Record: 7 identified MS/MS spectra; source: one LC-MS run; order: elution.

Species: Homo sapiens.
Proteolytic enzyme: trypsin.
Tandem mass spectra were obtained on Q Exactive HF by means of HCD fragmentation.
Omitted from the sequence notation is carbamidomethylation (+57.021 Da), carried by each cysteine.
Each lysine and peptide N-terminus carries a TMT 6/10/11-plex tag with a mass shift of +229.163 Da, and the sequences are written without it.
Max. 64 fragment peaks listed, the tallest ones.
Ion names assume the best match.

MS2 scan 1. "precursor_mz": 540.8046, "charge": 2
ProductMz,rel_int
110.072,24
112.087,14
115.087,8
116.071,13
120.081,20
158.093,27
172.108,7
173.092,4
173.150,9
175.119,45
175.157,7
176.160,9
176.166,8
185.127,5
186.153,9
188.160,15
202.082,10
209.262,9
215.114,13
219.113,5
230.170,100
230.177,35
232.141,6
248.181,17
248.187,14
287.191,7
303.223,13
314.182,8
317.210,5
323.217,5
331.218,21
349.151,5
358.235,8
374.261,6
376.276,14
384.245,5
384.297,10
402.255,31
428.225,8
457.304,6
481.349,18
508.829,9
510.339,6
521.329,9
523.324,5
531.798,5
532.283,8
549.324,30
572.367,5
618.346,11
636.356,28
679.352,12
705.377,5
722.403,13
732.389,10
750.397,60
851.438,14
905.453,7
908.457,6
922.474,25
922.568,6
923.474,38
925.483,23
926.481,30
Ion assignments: intact tag 230.170, b5 750.397, y1 175.119, b2 402.255, b3 549.324, b4 636.356, y1-NH3 158.093, b1 331.218, Imm-F 120.081, Imm-R-NH3 112.087, a5 722.403, y2-NH3 215.114, a1 303.223, y6 679.352, b4-H2O 618.346, b5-H2O 732.389, a3 521.329, y3-NH3 314.182, y4-NH3 428.225, y5 532.283, y2 232.141, a2 374.261, prec-H2O^2+ 531.798, b2-H2O 384.245, internal-FSN 349.151
What it could be:
  TAFSNVGR, secure
Calculated monoisotopic mass: 1079.5926 Da; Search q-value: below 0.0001; Protein match: Translation initiation factor IF-3, mitochondrial (MTIF3, Q9H2K0); Protein positions: 73-80

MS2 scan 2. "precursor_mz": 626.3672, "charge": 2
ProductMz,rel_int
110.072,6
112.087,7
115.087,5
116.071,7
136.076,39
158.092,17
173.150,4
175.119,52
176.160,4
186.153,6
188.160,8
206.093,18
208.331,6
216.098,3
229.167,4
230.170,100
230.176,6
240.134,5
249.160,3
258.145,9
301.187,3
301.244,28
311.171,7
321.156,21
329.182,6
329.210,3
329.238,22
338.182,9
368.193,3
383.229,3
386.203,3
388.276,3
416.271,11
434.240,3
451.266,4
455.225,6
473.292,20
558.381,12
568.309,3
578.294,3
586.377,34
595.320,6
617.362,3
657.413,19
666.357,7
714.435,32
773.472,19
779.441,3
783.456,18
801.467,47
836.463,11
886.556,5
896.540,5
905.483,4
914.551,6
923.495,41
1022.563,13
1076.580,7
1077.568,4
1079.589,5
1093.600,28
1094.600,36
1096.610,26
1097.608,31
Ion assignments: intact tag 230.170, y1 175.119, b7 801.467, y9 923.495, Imm-Y 136.076, b4 586.377, b6 714.435, a1 301.244, b1 329.238, y2-NH3 321.156, b3 473.292, b5 657.413, a7 773.472, b7-H2O 783.456, y1-NH3 158.092, a4 558.381, y8 836.463, b2 416.271, internal-SGL 258.145, y2 338.182, Imm-R-NH3 112.087, y6 666.357, b8 914.551, internal-SGLA 329.182, y5 595.320, a8 886.556, b8-H2O 896.540, internal-SGL-H2O 240.134, y9-H2O 905.483, y3 451.266, y3-NH3 434.240, y7 779.441, internal-AGS 216.098, y5-NH3 578.294, prec-H2O^2+ 617.362, a2 388.276
What it could be:
  VSGLAGSIYR, secure
Calculated monoisotopic mass: 1250.7186 Da; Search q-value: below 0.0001

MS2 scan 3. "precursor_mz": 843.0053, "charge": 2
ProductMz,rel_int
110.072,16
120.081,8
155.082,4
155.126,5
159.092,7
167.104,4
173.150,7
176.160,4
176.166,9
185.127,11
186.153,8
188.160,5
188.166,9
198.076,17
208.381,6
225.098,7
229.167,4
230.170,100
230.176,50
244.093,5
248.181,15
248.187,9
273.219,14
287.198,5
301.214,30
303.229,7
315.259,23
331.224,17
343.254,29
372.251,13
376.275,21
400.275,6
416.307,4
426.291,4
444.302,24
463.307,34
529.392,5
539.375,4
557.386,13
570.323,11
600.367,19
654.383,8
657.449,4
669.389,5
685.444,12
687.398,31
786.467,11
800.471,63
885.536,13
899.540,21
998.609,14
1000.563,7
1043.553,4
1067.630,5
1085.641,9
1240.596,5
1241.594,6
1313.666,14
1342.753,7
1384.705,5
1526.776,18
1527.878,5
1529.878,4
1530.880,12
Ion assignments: intact tag 230.170, b5 800.471, y2 463.307, y4 687.398, b1 343.254, b2 444.302, a1 315.259, y1 376.275, b6 899.540, y3 600.367, Imm-H 110.072, b7 998.609, b3 557.386, y6 885.536, b4 685.444, y5 786.467, b8 1085.641, y10 1342.753, y7 1000.563, internal-SH 225.098, internal-QD 244.093, b8-H2O 1067.630, a3 529.392, y4-H2O 669.389, b3-H2O 539.375, a2 416.307, b2-H2O 426.291, a4 657.449
What it could be:
  ITLQDVVSHSK, secure
Calculated monoisotopic mass: 1683.9925 Da; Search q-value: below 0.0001; Protein match: Ras GTPase-activating-like protein IQGAP1 (IQGAP1, P46940); Protein positions: 925-935

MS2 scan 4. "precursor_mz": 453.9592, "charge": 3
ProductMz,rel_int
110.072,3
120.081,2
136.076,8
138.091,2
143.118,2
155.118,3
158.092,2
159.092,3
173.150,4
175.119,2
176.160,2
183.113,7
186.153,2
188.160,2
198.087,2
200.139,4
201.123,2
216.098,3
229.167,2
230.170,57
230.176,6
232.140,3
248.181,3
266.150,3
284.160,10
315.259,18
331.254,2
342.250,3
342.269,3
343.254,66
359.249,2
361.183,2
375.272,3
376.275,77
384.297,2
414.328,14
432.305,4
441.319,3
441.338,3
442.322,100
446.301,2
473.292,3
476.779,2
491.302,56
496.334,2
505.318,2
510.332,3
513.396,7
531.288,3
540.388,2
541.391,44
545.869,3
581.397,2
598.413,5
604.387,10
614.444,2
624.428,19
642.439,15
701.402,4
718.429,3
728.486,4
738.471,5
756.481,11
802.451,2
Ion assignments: b2 442.322, y1 376.275, b1 343.254, intact tag 230.170, y2 491.302, b3 541.391, b4-H2O 624.428, a1 315.259, b4 642.439, a2 414.328, b5 756.481, y3 604.387, a3 513.396, internal-VT-H2O 183.113, b5-H2O 738.471, y4-NH3 701.402, a5 728.486, internal-TN 216.098, y2-H2O 473.292, y4 718.429, internal-VT 201.123, y1-NH3 359.249, internal-TN-H2O 198.087, a4 614.444, y5-NH3 802.451
What it could be:
  LVVTNLDK, secure
Calculated monoisotopic mass: 1358.8539 Da; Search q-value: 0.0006; Protein match: Nck-associated protein 1 (NCKAP1, Q9Y2A7); Protein positions: 670-677

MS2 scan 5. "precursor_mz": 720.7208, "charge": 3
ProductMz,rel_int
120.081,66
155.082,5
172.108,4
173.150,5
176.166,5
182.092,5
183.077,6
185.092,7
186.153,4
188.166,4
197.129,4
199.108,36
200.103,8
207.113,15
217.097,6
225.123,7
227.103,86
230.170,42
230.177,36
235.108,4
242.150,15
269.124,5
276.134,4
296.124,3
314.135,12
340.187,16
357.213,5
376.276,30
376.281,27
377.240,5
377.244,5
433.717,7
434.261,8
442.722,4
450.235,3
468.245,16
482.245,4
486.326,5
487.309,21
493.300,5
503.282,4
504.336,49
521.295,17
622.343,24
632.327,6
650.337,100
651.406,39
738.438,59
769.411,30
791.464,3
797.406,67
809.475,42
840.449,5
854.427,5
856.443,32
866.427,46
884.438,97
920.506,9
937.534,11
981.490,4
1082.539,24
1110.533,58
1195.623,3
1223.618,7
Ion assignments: b4 650.337, b6 884.438, internal-PE 227.103, b5 797.406, Imm-F 120.081, y4 738.438, b8 1110.533, y2 504.336, b6-H2O 866.427, intact tag 230.170, y5 809.475, y3 651.406, internal-PE-CO 199.108, a6 856.443, y1 376.276, a5 769.411, a4 622.343, a8 1082.539, y2-NH3 487.309, b3 521.295, internal-PELQ 468.245, internal-PEL 340.187, internal-FS-CO 207.113, internal-LQ 242.150, internal-SPE 314.135, y6 937.534, y6-NH3 920.506, internal-QA 200.103, b2 434.261, internal-SP 185.092, b9 1223.618, b4-H2O 632.327, internal-FS-H2O 217.097, a3 493.300, b1 377.240, y2-H2O 486.326, internal-QA-CO 172.108, internal-FS 235.108, b3-H2O 503.282, internal-FQ 276.134, b7 981.490, y5-H2O 791.464, a9 1195.623, internal-SPE-H2O 296.124
What it could be:
  FGSEFSPELQASFQK, secure
Calculated monoisotopic mass: 2159.1305 Da; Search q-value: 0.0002; Protein match: Hemoglobin fetal subunit beta (P02081); Protein positions: 117-131

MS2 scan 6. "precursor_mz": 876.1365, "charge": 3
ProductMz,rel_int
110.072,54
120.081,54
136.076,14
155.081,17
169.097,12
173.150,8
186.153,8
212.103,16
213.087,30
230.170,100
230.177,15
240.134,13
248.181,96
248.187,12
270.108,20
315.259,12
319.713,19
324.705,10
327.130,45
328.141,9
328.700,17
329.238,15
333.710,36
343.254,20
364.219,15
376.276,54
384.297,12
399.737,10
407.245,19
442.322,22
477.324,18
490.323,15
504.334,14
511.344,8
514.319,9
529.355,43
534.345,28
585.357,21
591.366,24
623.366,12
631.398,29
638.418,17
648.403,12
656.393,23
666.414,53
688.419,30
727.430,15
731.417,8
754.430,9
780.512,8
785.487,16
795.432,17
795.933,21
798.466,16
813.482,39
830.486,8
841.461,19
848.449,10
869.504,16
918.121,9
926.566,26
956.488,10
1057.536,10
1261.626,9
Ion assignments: intact tag 230.170, Imm-H 110.072, Imm-F 120.081, y1 376.276, b4 666.414, internal-PND 327.130, b3 529.355, b5 813.482, b4^2+ 333.710, b6 926.566, y3 591.366, b2 442.322, b5^2+ 407.245, y5 841.461, a4 638.418, a5 785.487, b1 329.238, y2 504.334, Imm-Y 136.076, b4-H2O 648.403, y7 1057.536, y6 956.488, b4-H2O^2+ 324.705, y9 1261.626, y4 754.430, b3-H2O 511.344
What it could be:
  VISHFLPNDLGFTDSYSQK, secure
Calculated monoisotopic mass: 2625.3844 Da; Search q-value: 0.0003; Protein match: DDB1- and CUL4-associated factor 11 (DCAF11, Q8TEB1); Protein positions: 156-174

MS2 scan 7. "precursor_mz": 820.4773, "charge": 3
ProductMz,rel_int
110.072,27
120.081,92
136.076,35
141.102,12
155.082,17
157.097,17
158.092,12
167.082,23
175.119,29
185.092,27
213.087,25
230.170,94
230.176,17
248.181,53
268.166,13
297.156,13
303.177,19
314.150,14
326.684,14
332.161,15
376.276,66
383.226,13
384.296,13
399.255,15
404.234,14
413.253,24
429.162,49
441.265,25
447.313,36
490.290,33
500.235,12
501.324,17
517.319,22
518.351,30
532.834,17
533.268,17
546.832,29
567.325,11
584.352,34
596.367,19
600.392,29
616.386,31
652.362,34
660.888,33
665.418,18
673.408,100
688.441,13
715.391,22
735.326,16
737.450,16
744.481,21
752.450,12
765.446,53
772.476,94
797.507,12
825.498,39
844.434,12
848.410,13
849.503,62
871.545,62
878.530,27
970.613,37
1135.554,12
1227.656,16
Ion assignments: b5 673.408, b6 772.476, intact tag 230.170, Imm-F 120.081, y1 376.276, y6 849.503, b7 871.545, internal-PDTD 429.162, b8 970.613, y2 447.313, b4 616.386, y3 518.351, b3 517.319, a6 744.481, y4 665.418, y3-NH3 501.324, internal-PSF 332.161, internal-PSF-H2O 314.150, b2 404.234, y5 752.450
What it could be:
  SSLVGVVVPDTDVLPSFAAK, secure
Calculated monoisotopic mass: 2458.4089 Da; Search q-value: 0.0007; Protein match: Long-chain-fatty-acid--CoA ligase 5 (ACSL5, Q9ULC5); Protein positions: 580-599